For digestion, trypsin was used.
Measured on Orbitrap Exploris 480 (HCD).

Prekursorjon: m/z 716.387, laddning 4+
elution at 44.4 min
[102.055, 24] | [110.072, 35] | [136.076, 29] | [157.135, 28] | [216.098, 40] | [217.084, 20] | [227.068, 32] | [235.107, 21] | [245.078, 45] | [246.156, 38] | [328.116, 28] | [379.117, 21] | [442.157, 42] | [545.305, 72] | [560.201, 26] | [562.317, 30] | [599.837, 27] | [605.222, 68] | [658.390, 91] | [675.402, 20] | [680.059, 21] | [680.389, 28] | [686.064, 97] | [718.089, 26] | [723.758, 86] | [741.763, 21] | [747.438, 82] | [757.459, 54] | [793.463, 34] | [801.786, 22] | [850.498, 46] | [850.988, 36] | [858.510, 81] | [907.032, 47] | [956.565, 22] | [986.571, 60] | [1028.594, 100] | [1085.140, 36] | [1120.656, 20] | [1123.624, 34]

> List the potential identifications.
EDTNYALGSVLNHVLLHQTVIGLEAR [high, 99%]

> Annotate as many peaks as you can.
mz,ion
246.156,y2
545.305,y5
658.390,y6
757.459,y7
858.510,y8
986.571,y9
1123.624,y10
562.317,y10++
675.402,y12++
793.463,y14++
850.498,y15++
907.032,y16++
956.565,y17++
1028.594,y19++
686.064,y19+++
1085.140,y20++
723.758,y20+++
1120.656,y21++
747.438,y21+++
801.786,y22+++
245.078,b2
227.068,b2-H2O
328.116,b3-H2O
442.157,b4-H2O
605.222,b5-H2O
102.055,a1
217.084,a2
216.098,internal-TN
235.107,internal-YA
110.072,Imm-H
136.076,Imm-Y